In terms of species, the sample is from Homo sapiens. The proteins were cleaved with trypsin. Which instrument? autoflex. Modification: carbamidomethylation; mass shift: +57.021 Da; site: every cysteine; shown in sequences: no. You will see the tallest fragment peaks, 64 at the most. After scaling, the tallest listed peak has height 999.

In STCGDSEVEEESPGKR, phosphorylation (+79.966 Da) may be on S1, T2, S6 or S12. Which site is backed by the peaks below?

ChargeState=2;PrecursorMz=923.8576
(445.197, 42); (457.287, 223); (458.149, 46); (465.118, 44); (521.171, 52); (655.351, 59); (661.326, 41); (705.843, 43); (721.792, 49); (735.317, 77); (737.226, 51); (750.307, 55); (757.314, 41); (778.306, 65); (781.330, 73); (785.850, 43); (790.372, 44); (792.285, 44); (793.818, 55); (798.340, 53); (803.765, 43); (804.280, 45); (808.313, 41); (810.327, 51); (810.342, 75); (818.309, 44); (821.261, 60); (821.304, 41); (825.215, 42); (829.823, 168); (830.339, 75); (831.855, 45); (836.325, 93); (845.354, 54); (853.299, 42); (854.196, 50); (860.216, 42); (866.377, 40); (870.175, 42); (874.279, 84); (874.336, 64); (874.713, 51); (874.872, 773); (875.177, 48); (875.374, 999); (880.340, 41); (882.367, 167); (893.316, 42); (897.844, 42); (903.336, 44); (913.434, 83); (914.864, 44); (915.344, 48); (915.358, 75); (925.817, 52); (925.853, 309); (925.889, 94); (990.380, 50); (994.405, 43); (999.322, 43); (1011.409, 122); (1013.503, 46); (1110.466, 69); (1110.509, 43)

The location is S12: STCGDSEVEEES(ph)PGKR. b8+ at 836.325, y7+ at 882.367 and y8+ at 1011.409 can be explained by S12 but not by S6. Putting the modification on S12 matches y14++ at 829.823, y7+ at 882.367 and y8+ at 1011.409; putting it on T2 does not. Placement on S12 fits y14++ at 829.823, y7+ at 882.367 and y8+ at 1011.409; placement on S1 does not.

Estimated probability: 99%
Fragment matches: y4+ at 457.29 | y7+ at 882.37 | y8+ at 1011.41 | y9+ at 1110.47 | y14++ at 829.82 | y15++ at 880.34 | b5+ at 521.17 | b7+ at 737.23 | b8+ at 836.33 | y6-H3PO4+ at 655.35 | y6-H2O+ at 735.32 | y8-H3PO4+ at 913.43 | y8-NH3+ at 994.41 | y14-NH3++ at 821.30 | b8-H2O+ at 818.31 | a8+ at 808.31 | precursor-H3PO4++ at 874.87 | precursor-H2O++ at 914.86 | precursor-NH3++ at 915.34 | precursor-H3PO4++ isotope at 875.37 | precursor-H2O++ isotope at 915.36